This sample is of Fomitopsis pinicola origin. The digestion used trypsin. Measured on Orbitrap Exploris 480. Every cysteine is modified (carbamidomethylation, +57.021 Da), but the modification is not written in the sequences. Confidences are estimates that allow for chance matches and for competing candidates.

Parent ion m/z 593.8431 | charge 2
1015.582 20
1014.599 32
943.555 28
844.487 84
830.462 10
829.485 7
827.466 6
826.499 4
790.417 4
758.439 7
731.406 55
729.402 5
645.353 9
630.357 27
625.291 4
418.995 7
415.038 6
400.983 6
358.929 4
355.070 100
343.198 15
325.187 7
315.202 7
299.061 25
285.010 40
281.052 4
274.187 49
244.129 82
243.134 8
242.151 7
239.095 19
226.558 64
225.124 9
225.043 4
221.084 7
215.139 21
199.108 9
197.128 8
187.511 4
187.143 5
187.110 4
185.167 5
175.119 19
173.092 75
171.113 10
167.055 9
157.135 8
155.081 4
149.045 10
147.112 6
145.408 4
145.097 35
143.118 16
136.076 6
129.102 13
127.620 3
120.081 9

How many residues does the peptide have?
Residue count: 11.

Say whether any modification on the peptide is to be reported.
No modifications to list.

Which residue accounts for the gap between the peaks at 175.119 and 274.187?
Subtraction gives 99.068, which matches the residue mass of valine (V) (99.068).

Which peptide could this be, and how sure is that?
TAAVLTLQDVR
Chance of being right: 99%

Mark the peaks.
  143.118 internal AV-CO
  145.097 a2+
  155.081 b2-H2O+
  171.113 internal AV
  173.092 b2+
  175.119 y1+
  187.143 internal LT-CO
  197.128 internal LT-H2O
  215.139 internal LT
  242.151 internal LQ
  244.129 b3+
  274.187 y2+
  315.202 a4+
  325.187 b4-H2O+
  343.198 b4+
  630.357 y5+
  731.406 y6+
  827.466 y7-NH3+
  844.487 y7+
  943.555 y8+
  1014.599 y9+

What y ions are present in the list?
y1, y2, y5, y6, y7, y8 and y9.

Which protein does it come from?
60S ribosomal protein L8 (DAEQUDRAFT_736939, A0A165RSZ6, Daedalea quercina), residues 228 to 238 (shared; other genes: 1).

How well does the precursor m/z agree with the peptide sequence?
Compared with the calculated m/z (593.8431), the error amounts to -0.1 ppm.

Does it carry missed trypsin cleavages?
No site was missed.